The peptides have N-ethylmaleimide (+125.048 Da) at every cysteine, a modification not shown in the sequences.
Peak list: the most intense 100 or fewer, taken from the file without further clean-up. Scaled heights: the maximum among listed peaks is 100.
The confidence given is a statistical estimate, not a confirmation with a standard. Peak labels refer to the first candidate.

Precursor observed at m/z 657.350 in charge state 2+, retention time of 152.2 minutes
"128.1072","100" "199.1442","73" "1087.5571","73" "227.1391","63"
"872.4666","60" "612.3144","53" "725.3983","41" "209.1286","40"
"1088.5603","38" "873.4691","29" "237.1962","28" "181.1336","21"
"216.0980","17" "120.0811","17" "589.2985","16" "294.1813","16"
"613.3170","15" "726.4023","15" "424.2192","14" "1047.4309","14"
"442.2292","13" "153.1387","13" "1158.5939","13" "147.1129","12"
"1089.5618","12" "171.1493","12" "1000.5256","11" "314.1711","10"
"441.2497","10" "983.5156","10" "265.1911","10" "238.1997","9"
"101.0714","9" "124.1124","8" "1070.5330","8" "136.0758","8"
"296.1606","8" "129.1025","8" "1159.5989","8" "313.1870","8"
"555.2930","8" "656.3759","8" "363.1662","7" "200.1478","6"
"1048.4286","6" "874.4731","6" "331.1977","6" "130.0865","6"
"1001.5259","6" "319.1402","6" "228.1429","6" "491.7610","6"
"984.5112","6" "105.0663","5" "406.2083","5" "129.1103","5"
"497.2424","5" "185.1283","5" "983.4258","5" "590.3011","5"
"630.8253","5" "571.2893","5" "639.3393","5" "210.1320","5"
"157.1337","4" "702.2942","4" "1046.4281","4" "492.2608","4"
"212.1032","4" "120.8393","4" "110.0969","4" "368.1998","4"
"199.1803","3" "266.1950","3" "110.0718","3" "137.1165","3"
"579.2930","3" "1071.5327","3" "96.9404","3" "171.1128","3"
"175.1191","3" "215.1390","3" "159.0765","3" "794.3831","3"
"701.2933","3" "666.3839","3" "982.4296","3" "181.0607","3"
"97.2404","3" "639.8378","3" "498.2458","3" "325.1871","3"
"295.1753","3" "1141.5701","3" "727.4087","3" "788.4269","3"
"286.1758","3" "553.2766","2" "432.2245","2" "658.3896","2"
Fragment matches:
* 147.1129 = y1 +K
* 294.1813 = y2 +F
* 441.2497 = y3 +F
* 555.2930 = y4 +N
* 612.3144 = y5 +G
* 725.3983 = y6 +I
* 872.4666 = y7 +F
* 1000.5256 = y8 +Q
* 1087.5571 = y9 +S
* 1158.5939 = y10 +A
* 227.1391 = b2 +(+42.01)-LA
* 314.1711 = b3 +S
* 442.2292 = b4 +Q
* 589.2985 = b5 +F
* 129.1025 = y1-H2O
* 130.0865 = y1-NH3
* 1070.5330 = y9-NH3
* 1141.5701 = y10-NH3
* 209.1286 = b2-H2O
* 296.1606 = b3-H2O
* 424.2192 = b4-H2O
* 571.2893 = b5-H2O
* 128.1072 = a1
* 199.1442 = a2
* 286.1758 = a3
* 159.0765 = internal AS
* 171.1128 = internal IG
* 216.0980 = internal SQ
* 319.1402 = internal GNF
* 363.1662 = internal SQF
* 432.2245 = internal FIGN
* 101.0714 = immonium Q
* 120.0811 = immonium F
* 129.1103 = a1 iso1
* 200.1478 = a2 iso1
* 210.1320 = b2-H2O iso1
* 228.1429 = b2 iso1
* 590.3011 = b5 iso1
* 613.3170 = y5 iso1
* 726.4023 = y6 iso1
* 727.4087 = y6 iso2
* 873.4691 = y7 iso1
* 874.4731 = y7 iso2
* 1001.5259 = y8 iso1
* 1071.5327 = y9-NH3 iso1
* 1088.5603 = y9 iso1
* 1089.5618 = y9 iso2
* 1159.5989 = y10 iso1
Peptide call: (+42.01)-LASQFIGNFFK
Certainty: likely
Precursor neutral mass: 1312.685 Da

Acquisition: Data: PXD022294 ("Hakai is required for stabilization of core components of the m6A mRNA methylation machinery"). Biological source: Drosophila melanogaster. Sample details: strain: S2R+; material: cells; silac mix: Hakai knockdown (heavy) vs lacZ control knockdown (light), forward. Proteins were digested with trypsin. Note that the data were acquired on Q Exactive Plus with HCD fragmentation.